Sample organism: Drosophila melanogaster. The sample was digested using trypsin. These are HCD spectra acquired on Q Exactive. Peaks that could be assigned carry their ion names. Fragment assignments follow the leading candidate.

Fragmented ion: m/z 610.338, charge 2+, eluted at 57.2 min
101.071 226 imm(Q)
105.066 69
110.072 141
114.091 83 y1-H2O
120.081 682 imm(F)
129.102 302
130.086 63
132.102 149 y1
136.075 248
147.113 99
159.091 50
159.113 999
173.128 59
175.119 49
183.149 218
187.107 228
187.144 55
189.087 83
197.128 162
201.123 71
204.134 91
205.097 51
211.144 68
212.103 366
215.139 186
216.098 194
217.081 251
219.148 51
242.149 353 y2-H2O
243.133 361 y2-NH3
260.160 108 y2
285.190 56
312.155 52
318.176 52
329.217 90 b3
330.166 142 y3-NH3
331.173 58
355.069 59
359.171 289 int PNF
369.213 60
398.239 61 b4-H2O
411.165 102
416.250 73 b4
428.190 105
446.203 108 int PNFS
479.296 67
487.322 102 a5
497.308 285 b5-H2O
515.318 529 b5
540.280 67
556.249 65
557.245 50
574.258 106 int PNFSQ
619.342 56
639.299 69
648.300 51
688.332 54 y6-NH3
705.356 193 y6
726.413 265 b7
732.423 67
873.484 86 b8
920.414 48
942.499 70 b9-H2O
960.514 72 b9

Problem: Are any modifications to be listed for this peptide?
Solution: No, nothing to report.

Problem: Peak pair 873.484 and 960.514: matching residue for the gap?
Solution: The gap is 87.030, which matches serine (S), residue mass 87.032.

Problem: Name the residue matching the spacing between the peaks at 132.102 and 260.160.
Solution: For a gap of 128.058, the match is glutamine (Q), with residue mass 128.059.

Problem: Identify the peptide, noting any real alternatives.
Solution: KTVSVPNFSQI
Assignment confidence: 99%

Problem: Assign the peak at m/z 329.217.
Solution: m/z 329.217 is assigned as b3, that is, the first 3 residues (KTV), charge 1+.

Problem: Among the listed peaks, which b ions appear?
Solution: b3, b4, b5, b7, b8 and b9.

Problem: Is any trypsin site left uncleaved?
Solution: The sequence shows 1: after K1.

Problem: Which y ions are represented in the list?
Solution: y1, y2 and y6.